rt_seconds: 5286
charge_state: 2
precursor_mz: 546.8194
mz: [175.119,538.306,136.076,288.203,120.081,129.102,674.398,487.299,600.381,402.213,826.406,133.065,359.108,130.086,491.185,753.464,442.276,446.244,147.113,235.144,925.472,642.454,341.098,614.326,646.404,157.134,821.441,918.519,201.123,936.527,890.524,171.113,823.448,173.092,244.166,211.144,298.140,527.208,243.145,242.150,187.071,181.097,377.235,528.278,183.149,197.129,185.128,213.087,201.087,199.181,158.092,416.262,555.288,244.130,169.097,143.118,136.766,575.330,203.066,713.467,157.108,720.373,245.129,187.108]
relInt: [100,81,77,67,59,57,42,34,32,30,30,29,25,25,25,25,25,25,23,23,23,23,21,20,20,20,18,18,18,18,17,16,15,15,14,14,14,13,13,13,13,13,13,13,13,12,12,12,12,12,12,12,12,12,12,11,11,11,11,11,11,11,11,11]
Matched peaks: [(175.119, "y1"), (823.448, "y7"), (936.527, "y8"), (575.330, "b5"), (674.398, "b6"), (918.519, "b8"), (157.108, "y1-H2O"), (158.092, "y1-NH3"), (402.213, "y3-NH3"), (646.404, "a6"), (890.524, "a8"), (538.306, "prec-NH3 2+"), (120.081, "immonium F")]
Top hit: RLSFAVPFR
Confidence in the match: near certain
Modified residues: none
Formula: C52H81N15O11
Calculated mass: 1091.6240 Da
Error: +0.2 ppm
Share of listed intensity explained: 30%
Backbone bonds with an ion: 5 of 8
Protein's organism: Homo sapiens
Precursor neutral mass: 1091.624 Da
Order taken from the database: S3-A5, P7-F8

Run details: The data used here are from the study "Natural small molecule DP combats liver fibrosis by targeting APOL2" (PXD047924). The biological material was derived from Homo sapiens. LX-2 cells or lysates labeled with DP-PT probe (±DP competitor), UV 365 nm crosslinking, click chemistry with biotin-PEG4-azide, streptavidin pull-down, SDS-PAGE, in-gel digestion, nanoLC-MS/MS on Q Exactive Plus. The sample: strain: LX-2; material: hepatic stellate cell lysate (in vitro labeling); comparison: 10 µM DP-PT probe versus no-probe control. The proteins had been digested by trypsin. Peptide fragmentation: HCD.